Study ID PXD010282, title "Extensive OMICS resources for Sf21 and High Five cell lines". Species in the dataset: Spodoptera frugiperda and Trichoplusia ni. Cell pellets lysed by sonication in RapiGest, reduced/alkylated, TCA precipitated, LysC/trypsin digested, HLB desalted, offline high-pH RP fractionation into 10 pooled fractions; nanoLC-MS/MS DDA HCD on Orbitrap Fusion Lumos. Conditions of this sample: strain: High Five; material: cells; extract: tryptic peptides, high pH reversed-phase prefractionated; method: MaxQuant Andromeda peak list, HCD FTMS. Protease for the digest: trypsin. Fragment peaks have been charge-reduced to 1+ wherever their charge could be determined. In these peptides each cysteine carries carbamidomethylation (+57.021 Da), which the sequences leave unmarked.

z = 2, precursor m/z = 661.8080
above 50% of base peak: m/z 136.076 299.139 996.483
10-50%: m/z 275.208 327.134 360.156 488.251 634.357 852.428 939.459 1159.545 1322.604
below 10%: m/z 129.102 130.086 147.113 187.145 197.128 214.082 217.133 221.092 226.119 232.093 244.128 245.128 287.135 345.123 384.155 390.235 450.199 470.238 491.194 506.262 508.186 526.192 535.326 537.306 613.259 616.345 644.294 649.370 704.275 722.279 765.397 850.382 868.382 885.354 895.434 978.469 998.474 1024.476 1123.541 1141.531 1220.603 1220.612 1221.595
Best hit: YYGSSMPFDKK
Conf.: confident, 99%
PTMs: none | Chemical formula: C61H87N13O18S | Calculated mass: 1321.6013 Da | Error: +0.1 ppm | Explained intensity: 90% | Backbone bonds with an ion: 10 of 10 | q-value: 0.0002 | Organism: Trichoplusia ni | Measured neutral mass: 1321.601 Da
Fragment annotation:
147.113,y1
275.208,y2
390.235,y3
537.306,y4
634.357,y5
765.397,y6
852.428,y7
939.459,y8
470.238,y8++
996.483,y9
1159.545,y10
327.134,b2
384.155,b3
129.102,y1-H2O
130.086,y1-NH3
616.345,y5-H2O
978.469,y9-H2O
1141.531,y10-H2O
299.139,a2
1322.604,parent
214.082,int. GSS-H2O
217.133,int. PF-CO
221.092,int. YG
232.093,int. GSS
244.128,int. DK
245.128,int. PF
360.156,int. PFD
488.251,int. PFDK
491.194,int. MPFD
136.076,imm. Y